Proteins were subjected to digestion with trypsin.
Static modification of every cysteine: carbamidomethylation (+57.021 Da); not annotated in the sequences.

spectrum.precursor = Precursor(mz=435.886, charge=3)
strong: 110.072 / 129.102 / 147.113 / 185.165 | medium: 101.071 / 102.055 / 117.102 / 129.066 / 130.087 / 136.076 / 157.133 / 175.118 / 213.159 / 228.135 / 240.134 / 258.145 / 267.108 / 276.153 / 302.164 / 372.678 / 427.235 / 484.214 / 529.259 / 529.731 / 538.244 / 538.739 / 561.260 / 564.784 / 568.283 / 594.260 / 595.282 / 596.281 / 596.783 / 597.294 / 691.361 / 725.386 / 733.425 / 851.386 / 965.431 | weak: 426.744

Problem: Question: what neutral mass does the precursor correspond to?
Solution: It is 1304.636 Da, since (m/z − 1.00728) × 3 gives that value.

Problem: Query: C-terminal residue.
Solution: Lysine (K).

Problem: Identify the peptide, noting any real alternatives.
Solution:
1. IVQNCGTEKEK, 99%

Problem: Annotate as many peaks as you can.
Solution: 147.113 (y1 +K), 276.153 (y2 +E), 691.361 (y6), 851.386 (y7 +C), 965.431 (y8 +N), 596.783 (y10++ +VQ), 213.159 (b2 +IV), 129.102 (y1-H2O), 130.087 (y1-NH3), 258.145 (y2-H2O), 538.244 (y9-H2O++), 538.739 (y9-NH3++), 185.165 (a2), 101.071 (imm. Q), 102.055 (imm. E)

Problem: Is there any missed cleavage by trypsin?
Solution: Yes: after K9 (1 in all).